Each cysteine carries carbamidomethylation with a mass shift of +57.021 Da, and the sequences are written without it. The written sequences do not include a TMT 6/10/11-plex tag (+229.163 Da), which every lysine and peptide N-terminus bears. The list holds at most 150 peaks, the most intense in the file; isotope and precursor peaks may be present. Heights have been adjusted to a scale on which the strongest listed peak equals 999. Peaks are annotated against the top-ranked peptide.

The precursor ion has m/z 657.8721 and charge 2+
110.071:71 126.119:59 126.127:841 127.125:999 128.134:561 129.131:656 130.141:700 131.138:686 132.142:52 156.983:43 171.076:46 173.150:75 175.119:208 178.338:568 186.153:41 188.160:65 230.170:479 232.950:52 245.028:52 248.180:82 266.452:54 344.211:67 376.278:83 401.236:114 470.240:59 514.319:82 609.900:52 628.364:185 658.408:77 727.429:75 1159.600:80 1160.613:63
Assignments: 175.119: y1, 344.211: b1, 401.236: b2, 514.319: b3, 628.364: b4, 727.429: b5, 470.240: y4-NH3, 230.170: intact tag, 126.119: reporter, 126.127: reporter, 127.125: reporter, 128.134: reporter, 129.131: reporter, 130.141: reporter, 131.138: reporter, 132.142: reporter isotope
Peptide candidates:
- NGINVTPSQR (99%)
PTMs: only the fixed ones
Chemical formula: C52[13C]4H96N17[15N]O18
Share of listed intensity explained: 79%
Bonds covered: 6 of 9
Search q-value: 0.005
Observed mass: 1313.730 Da
Order taken from the database: T6-Q9

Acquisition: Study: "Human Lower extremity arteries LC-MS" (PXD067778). The sample derives from Homo sapiens. For digestion, trypsin was used. Instrument: TripleTOF 5600 (fragmentation by HCD).